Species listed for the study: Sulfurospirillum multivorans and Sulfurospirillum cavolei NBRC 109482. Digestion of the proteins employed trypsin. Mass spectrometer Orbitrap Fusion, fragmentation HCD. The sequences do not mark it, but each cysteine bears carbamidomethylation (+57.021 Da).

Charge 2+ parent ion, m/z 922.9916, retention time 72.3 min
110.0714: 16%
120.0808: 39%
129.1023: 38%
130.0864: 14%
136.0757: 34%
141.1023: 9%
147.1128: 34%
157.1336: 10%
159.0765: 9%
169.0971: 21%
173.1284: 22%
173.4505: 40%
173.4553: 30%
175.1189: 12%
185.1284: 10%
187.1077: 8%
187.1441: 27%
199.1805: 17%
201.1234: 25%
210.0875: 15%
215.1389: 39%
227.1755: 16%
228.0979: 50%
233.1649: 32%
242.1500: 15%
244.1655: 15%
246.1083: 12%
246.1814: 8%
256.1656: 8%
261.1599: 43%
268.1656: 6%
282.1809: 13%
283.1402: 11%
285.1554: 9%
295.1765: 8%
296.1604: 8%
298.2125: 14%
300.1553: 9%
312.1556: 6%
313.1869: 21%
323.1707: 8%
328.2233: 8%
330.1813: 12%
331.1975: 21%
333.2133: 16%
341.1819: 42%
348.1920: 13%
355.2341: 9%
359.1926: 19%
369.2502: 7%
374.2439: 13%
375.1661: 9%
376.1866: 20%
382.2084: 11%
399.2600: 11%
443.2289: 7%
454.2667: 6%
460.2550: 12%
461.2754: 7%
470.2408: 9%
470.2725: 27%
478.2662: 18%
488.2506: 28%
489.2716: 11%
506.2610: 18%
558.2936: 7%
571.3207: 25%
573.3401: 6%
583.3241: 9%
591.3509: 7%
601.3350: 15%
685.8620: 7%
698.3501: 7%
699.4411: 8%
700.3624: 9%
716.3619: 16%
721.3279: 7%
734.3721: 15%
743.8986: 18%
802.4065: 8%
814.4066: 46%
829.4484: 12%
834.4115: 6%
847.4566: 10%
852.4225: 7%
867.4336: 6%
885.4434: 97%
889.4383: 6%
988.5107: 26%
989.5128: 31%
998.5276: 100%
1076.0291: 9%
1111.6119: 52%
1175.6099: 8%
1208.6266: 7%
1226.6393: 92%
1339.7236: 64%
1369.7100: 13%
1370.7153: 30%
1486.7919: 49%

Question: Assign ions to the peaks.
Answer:
147.1128 → y1
246.1814 → y2
333.2133 → y3
470.2725 → y4
571.3207 → y5
700.3624 → y6
814.4066 → y7
885.4434 → y8
443.2289 → y8 2+
998.5276 → y9
1111.6119 → y10
1226.6393 → y11
1339.7236 → y12
1486.7919 → y13
743.8986 → y13 2+
159.0765 → b2
246.1083 → b3
359.1926 → b4
506.2610 → b5
734.3721 → b7
847.4566 → b8
129.1023 → y1-H2O
130.0864 → y1-NH3
867.4336 → y8-H2O
1208.6266 → y11-H2O
228.0979 → b3-H2O
341.1819 → b4-H2O
488.2506 → b5-H2O
601.3350 → b6-H2O
716.3619 → b7-H2O
829.4484 → b8-H2O
331.1975 → a4
478.2662 → a5
157.1336 → LA-CO internal
169.0971 → SV-H2O internal
173.1284 → SI-CO internal
185.1284 → LA internal
187.1077 → SV internal
199.1805 → IL-CO internal
201.1234 → SI internal
227.1755 → IL internal
233.1649 → IF-CO internal
261.1599 → IF internal
298.2125 → ILA internal
330.1813 → SIF-H2O internal
348.1920 → SIF internal
374.2439 → IFL internal
376.1866 → FLD internal
461.2754 → SIFL internal
489.2716 → IFLD internal
110.0714 → imm(H)
120.0808 → imm(F)

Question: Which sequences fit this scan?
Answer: GTSIFLDILANETHSVK (99%)

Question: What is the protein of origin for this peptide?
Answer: UDP-N-acetylglucosamine 4-epimerase (SMUL_2472, A0AA86AQ39, Sulfurospirillum multivorans), residues 104 to 120.